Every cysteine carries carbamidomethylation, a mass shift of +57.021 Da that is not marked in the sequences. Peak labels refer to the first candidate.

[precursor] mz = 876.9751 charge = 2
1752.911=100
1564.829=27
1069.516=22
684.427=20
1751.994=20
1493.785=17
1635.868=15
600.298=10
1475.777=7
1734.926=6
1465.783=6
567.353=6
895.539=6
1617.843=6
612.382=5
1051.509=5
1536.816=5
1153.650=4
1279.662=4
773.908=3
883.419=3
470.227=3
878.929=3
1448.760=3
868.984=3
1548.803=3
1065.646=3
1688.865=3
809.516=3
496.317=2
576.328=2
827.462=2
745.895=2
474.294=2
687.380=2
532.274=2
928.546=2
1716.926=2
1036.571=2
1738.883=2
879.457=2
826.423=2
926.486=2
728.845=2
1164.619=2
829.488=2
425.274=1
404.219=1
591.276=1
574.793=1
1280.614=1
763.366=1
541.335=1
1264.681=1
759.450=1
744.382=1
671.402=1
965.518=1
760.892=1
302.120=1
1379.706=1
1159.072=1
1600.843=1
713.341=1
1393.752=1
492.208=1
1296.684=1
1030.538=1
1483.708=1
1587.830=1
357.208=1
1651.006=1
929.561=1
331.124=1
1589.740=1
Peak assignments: 357.21 is b3 | 425.27 is int(PLK[hydroxyisobutyryl]) | 470.23 is int(PADSV) | 474.29 is y4 | 496.32 is int(PLK[hydroxyisobutyryl]A) | 567.35 is int(PLK[hydroxyisobutyryl]AA) | 574.79 is b11-H2O^2 | 600.30 is b5 | 684.43 is y6 | 773.91 is b14-H2O^2 | 883.42 is b8 | 1051.51 is b10-H2O | 1069.52 is b10 | 1153.65 is y11 | 1264.68 is y12-NH3 | 1279.66 is b12 | 1379.71 is y13-NH3 | 1475.78 is b13-H2O | 1493.79 is b13 | 1564.83 is b14 | 1617.84 is b15-H2O | 1635.87 is b15
ID: KDLDQPADSVPLK[hydroxyisobutyryl]AAV
Reliability: 90%
Monoisotopic mass: 1751.9305 Da | Error: +2.9 ppm | Explained intensity: 42% | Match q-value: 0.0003 | From protein: Cadherin-16 (Cdh16, O88338) | Residues: 815-830 | Species: Mus musculus | Stretches of unproven order: K1-L3, D4-Q5, P6-D8, S9-V10, P11-L12

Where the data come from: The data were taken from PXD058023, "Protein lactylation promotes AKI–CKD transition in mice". Taxon: Mus musculus. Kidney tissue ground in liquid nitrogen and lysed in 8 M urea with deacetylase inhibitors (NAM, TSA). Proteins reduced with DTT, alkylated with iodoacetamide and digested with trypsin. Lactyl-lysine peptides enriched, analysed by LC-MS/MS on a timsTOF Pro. Proteins were cut into peptides with trypsin. Run on timsTOF Pro. Fragments with a clear isotope pattern were recalculated as singly charged ions.